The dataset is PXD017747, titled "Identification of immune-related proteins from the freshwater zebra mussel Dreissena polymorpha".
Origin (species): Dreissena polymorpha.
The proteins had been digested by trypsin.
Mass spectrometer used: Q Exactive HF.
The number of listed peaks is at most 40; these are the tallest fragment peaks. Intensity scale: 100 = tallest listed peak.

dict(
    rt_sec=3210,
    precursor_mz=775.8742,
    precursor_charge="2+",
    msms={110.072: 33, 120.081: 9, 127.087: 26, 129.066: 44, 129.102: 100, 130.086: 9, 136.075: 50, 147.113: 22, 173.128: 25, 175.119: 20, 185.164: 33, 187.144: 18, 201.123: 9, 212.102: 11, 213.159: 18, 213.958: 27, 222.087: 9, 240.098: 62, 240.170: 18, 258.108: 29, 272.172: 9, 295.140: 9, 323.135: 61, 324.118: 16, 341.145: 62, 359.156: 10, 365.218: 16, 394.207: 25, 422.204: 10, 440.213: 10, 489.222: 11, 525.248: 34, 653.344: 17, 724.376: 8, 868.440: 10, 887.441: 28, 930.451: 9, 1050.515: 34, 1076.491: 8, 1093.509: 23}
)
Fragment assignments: no ion series assigned
Matches: none found
Precursor neutral mass: 1549.734 Da